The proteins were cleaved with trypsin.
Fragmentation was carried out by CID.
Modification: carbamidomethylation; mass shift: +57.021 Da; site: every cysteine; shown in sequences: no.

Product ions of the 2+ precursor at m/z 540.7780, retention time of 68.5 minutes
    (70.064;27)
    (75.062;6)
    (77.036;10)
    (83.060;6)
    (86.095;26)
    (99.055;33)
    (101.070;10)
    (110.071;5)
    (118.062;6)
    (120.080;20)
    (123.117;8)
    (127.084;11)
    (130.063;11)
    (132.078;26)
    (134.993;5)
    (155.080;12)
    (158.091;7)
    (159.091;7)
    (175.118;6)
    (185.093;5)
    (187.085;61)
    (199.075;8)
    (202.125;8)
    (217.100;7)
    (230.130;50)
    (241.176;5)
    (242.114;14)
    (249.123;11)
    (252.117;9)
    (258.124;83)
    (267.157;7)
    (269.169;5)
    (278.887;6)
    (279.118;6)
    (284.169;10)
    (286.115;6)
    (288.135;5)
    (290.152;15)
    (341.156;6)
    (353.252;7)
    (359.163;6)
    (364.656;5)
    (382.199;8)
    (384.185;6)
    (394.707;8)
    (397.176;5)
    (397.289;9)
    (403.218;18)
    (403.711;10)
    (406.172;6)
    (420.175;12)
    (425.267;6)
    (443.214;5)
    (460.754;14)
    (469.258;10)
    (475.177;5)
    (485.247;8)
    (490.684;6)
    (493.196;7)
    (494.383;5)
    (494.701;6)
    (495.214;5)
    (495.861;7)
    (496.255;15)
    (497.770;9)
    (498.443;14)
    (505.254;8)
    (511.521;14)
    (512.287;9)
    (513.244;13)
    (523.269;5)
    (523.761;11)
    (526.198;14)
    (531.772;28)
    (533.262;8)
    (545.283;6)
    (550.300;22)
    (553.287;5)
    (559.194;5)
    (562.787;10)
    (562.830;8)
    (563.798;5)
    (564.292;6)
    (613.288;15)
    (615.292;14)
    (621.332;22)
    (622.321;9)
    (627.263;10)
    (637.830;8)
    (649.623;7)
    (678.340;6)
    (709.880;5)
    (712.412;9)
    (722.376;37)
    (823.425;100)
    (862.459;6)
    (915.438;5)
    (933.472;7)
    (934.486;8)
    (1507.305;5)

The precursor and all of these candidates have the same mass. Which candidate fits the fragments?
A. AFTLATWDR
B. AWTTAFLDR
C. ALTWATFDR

AWTTAFLDR (B). b and y ions that find a matching peak: 2 for A, 7 for B and 2 for C.

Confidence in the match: confident, 99%
Assigned peaks: 823.425 y7, 258.124 b2, 230.130 a2, 722.376 y6, 531.772 p-H2O^2+, 86.095 imm(L/I), 550.300 y4, 621.332 y5, 120.080 imm(F), 403.218 y7-H2O^2+, 496.255 y8-H2O^2+, 513.244 b5-H2O, 403.711 y7-NH3^2+, 505.254 y8^2+, 533.262 y4-NH3, 158.091 y1-NH3, 159.091 imm(W), 175.118 y1, 341.156 b3-H2O, 359.163 b3